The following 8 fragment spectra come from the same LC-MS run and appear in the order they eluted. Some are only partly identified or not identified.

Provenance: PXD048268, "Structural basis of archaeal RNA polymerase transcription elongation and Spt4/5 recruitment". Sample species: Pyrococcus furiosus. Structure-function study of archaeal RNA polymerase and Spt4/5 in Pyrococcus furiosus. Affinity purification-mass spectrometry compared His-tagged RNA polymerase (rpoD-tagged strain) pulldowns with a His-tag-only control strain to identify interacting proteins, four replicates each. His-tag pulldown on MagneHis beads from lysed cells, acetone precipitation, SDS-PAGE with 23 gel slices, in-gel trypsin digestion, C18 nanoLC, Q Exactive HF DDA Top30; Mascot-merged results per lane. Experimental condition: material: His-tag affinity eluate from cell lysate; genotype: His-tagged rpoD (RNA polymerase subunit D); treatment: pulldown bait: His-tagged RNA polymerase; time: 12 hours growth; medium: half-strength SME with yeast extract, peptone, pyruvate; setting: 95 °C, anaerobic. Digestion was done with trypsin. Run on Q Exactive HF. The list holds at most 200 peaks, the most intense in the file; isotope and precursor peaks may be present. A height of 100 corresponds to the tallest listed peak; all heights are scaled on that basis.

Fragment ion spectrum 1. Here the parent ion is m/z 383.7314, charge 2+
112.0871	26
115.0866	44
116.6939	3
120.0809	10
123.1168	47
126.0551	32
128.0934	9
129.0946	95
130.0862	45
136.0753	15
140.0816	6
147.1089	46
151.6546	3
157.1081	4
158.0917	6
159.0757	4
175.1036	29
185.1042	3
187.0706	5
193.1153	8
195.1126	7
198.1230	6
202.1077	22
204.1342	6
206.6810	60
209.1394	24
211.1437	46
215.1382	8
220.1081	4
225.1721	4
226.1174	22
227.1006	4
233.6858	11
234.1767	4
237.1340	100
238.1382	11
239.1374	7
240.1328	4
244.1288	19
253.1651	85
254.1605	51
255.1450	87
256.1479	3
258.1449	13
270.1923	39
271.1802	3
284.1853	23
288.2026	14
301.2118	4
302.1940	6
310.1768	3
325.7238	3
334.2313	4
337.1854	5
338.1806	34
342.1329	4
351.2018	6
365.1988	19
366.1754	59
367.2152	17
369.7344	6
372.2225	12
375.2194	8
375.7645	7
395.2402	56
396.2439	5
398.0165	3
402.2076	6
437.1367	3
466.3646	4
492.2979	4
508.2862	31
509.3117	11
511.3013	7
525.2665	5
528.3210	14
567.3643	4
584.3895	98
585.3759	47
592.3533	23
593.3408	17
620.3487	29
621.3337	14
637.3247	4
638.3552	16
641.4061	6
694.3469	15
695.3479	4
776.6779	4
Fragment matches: none
ID: no confident match
Measured neutral mass: 765.448 Da

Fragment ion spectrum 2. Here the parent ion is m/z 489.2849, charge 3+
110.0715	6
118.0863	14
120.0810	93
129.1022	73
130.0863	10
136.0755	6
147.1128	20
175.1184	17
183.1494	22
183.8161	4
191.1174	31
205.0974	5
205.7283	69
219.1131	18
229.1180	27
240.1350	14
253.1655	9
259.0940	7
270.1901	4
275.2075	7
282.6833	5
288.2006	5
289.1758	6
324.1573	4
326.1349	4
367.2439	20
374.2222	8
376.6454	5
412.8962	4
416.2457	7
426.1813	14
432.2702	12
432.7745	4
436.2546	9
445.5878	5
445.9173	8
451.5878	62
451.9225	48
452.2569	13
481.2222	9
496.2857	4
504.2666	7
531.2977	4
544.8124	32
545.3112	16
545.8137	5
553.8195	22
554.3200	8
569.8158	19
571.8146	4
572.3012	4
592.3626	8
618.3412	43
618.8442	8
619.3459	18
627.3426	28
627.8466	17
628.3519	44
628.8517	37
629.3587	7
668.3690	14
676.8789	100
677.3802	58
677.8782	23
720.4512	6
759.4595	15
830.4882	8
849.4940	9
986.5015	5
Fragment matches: 118.09 is y1 | 504.27 is y4 | 986.50 is y8 | 571.81 is y9 2+ | 628.35 is y10 2+ | 676.88 is y11 2+ | 451.59 is y11 3+ | 229.12 is y2-H2O | 668.37 is y11-NH3 2+ | 183.15 is a2 | 367.24 is int. PLR | 720.45 is int. PLRPQK | 451.92 is y11 3+ M+1 | 452.26 is y11 3+ M+2 | 628.85 is y10 2+ M+1 | 629.36 is y10 2+ M+2 | 677.38 is y11 2+ M+1 | 677.88 is y11 2+ M+2
ID: LPLRPQKEKEEV
Confidence: good
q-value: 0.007; Source protein: DNA-directed RNA polymerase subunit Rpo1C (rpo1C, Q8U0M5); Measured neutral mass: 1464.833 Da

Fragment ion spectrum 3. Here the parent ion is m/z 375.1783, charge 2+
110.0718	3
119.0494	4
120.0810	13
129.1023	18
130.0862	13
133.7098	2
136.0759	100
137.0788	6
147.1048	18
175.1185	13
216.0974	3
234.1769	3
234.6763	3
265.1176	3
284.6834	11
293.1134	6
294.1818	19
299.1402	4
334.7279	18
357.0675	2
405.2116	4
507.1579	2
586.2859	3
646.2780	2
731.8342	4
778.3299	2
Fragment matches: none
ID: unidentified
Measured neutral mass: 748.342 Da

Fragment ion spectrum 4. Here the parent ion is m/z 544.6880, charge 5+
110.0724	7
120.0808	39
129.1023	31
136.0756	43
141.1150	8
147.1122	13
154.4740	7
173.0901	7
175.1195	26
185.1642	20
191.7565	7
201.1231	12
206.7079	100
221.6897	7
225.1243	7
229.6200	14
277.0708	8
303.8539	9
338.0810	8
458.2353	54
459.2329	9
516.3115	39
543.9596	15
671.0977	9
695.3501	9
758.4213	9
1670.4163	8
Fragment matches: none
ID: no confident match
Measured neutral mass: 2718.404 Da

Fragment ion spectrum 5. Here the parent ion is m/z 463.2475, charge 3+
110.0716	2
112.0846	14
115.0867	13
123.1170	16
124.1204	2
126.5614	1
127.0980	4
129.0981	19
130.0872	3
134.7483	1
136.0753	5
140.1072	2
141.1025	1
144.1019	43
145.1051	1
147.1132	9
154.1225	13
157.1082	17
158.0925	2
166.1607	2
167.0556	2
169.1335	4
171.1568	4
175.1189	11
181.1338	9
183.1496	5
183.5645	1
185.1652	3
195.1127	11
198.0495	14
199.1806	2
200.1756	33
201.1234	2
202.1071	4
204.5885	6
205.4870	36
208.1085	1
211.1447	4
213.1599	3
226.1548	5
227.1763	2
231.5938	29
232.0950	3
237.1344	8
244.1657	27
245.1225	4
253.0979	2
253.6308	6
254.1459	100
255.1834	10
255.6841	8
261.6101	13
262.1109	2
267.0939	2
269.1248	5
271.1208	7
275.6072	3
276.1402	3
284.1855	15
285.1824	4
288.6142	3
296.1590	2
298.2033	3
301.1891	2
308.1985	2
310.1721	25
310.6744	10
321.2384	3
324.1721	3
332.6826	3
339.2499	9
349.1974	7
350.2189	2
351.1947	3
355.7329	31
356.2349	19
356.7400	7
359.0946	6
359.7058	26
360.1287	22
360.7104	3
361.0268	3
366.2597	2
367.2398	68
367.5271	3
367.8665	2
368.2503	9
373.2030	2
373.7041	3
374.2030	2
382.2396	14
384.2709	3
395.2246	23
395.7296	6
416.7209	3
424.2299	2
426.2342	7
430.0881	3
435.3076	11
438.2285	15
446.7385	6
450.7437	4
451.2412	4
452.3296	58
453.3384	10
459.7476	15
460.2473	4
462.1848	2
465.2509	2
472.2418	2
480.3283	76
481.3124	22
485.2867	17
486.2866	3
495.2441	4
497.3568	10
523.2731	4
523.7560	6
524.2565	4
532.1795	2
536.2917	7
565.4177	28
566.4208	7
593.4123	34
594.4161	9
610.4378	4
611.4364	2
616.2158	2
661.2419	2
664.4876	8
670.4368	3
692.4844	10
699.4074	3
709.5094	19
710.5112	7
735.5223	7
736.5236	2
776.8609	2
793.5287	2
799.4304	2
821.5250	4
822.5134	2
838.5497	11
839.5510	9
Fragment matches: none
ID: unknown
Measured neutral mass: 1386.721 Da

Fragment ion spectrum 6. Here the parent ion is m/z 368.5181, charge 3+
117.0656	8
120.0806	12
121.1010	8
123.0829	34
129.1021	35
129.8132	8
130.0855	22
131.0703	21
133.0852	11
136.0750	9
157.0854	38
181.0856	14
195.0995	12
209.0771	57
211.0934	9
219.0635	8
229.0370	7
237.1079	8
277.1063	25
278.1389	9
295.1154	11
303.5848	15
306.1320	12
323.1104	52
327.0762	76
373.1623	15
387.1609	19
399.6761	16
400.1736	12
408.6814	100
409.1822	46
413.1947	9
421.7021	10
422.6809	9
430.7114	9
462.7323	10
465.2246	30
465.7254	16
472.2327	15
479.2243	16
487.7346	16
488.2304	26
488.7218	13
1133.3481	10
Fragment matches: none
ID: not identified
Measured neutral mass: 1102.532 Da

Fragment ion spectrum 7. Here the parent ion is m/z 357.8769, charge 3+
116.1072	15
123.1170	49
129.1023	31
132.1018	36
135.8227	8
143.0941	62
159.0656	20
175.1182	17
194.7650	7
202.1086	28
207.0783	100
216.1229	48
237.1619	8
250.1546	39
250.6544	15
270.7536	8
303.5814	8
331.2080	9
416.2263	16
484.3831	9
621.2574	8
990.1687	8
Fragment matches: none
ID: unknown
Measured neutral mass: 1070.609 Da

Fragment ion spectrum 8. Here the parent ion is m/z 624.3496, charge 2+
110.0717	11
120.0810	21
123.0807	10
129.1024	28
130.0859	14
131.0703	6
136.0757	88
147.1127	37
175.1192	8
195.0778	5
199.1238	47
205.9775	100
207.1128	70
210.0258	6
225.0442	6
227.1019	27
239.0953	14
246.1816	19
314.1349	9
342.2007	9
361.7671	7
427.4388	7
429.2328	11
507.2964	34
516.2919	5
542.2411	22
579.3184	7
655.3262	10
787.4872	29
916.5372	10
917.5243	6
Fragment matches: none
ID: unknown
Measured neutral mass: 1246.685 Da